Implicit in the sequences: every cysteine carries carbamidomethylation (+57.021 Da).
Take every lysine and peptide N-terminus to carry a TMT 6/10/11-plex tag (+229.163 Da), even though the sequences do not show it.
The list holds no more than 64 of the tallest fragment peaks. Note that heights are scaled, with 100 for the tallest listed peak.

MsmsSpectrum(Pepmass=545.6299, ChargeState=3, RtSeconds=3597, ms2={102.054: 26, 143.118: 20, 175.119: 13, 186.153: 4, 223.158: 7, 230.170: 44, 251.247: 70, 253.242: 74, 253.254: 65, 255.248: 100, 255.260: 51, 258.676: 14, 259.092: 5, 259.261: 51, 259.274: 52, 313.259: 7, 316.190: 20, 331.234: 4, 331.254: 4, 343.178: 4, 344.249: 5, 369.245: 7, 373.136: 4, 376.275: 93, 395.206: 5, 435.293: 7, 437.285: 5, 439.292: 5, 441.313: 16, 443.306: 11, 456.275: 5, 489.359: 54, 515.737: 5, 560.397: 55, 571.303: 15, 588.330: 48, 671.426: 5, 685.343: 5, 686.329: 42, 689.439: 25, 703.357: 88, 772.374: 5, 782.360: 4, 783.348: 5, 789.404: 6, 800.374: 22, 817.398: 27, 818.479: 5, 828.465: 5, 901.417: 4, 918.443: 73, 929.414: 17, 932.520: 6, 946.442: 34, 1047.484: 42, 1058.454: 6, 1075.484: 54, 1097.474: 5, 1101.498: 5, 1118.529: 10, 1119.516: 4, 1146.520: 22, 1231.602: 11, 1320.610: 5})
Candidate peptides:
#1 RSDDNEEALK (prob. 99%)
Modified residues: only the fixed ones; Molecular formula: C62[13C]8H117N17[15N]2O25; Error: +0.1 ppm; Bond coverage: 7 of 9; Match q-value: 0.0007; Source protein: Adenylate kinase (MGAL_10B014075, A0A8B6GKD6); Residues: 172-181; Taxon: Mytilus galloprovincialis; Precursor neutral mass: 1633.868 Da
Fragment matches:
376.28 → y1
489.36 → y2
560.40 → y3
689.44 → y4
818.48 → y5
932.52 → y6
588.33 → b3
703.36 → b4
817.40 → b5
946.44 → b6
1075.48 → b7
1146.52 → b8
671.43 → y4-H2O
1231.60 → y9-H2O
456.28 → b2-NH3
571.30 → b3-NH3
685.34 → b4-H2O
686.33 → b4-NH3
343.18 → b4-H2O(2+)
800.37 → b5-NH3
929.41 → b6-NH3
1058.45 → b7-NH3
789.40 → a5
918.44 → a6
1047.48 → a7
1118.53 → a8
259.09 → internal-EE
373.14 → internal-NEE
102.05 → E immonium
230.17 → cleaved tag

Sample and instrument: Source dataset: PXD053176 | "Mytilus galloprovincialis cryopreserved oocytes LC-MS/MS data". Species of origin: Mytilus galloprovincialis. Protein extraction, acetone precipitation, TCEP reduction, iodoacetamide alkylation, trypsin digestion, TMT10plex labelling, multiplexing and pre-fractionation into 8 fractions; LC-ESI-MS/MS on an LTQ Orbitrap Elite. Experimental condition: material: oocytes; multiplexed conditions: seawater control, DMSO 1.5 M, ethylene glycol 1.5 M, each cryoprotectant with flash freezing or monitored slow freezing; fraction: 1. Digest: trypsin. Instrument of acquisition: LTQ Orbitrap Elite.